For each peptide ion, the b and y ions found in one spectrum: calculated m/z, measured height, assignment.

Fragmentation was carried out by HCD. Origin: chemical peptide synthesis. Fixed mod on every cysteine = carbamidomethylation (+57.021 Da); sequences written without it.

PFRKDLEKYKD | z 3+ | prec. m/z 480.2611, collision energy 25
134.045, 64 y1
262.140, 21 y2
265.166, 14 b4(2+)
322.679, 100 b5(2+)
379.221, 50 b6(2+)
398.216, 93 y6(2+)
425.203, 21 y3
443.743, 50 b7(2+)
455.729, 14 y7(2+)
507.790, 43 b8(2+)
529.325, 7 b4
553.298, 21 y4
589.322, 50 b9(2+)
597.828, 21 y9(2+)
644.352, 36 b5
653.369, 43 b10(2+)
671.362, 79 y10(2+)
682.341, 14 y5
795.425, 14 y6

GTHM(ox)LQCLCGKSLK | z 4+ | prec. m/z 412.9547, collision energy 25
147.113, 17 y1
159.076, 6 b2
222.089, 2 b4(2+)
260.197, 3 y2
266.676, 2 y5(2+)
278.631, 6 b5(2+)
296.135, 7 b3
322.502, 4 y8(3+)
342.660, 9 b6(2+)
346.692, 13 y6(2+)
347.229, 9 y3
403.234, 25 y7(2+)
422.676, 1 b7(2+)
443.171, 15 b4
475.324, 2 y4
483.249, 100 y8(2+)
497.581, 8 y12(3+)
531.263, 4 y13(3+)
532.345, 20 y5
547.278, 9 y9(2+)
556.255, 11 b5
603.820, 2 y10(2+)
684.313, 3 b6
692.376, 33 y6
805.460, 6 y7
844.344, 1 b7

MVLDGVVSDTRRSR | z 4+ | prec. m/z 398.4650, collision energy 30
192.123, 4 y4(3+)
225.805, 27 y5(3+)
231.116, 16 b2
287.680, 7 y4(2+)
338.204, 43 y5(2+)
378.211, 74 y10(3+)
416.553, 28 y11(3+)
439.234, 4 y7(2+)
454.248, 100 y12(3+)
487.271, 30 y13(3+)
488.768, 12 y8(2+)
538.302, 4 y9(2+)
566.813, 22 y10(2+)
615.317, 45 b6
624.326, 49 y11(2+)
680.868, 9 y12(2+)

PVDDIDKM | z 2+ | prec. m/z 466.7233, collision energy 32
150.058, 56 y1
197.128, 55 b2
278.153, 59 y2
312.155, 35 b3
393.180, 43 y3
427.182, 100 b4
506.264, 20 y4
621.291, 19 y5
655.293, 30 b6
736.318, 65 y6
835.387, 47 y7

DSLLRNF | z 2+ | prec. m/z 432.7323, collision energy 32
166.086, 6 y1
203.066, 15 b2
280.129, 5 y2
316.150, 2 b3
331.703, 2 y5(2+)
436.230, 31 y3
549.314, 100 y4
585.336, 5 b5
662.398, 44 y5
699.378, 3 b6
749.430, 4 y6

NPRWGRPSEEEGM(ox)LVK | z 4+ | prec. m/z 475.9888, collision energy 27
147.113, 17 y1
246.181, 8 y2
282.165, 3 y5(2+)
359.265, 10 y3
403.863, 2 b10(3+)
476.249, 100 b8(2+)
506.301, 4 y4
540.770, 29 b9(2+)
563.322, 22 y5
563.951, 2 y14(3+)
596.302, 23 y15(3+)
605.292, 42 b10(2+)
669.813, 6 b11(2+)
692.365, 8 y6
698.324, 11 b12(2+)
767.372, 2 y13(2+)
771.841, 7 b13(2+)
821.407, 2 y7
828.383, 2 b14(2+)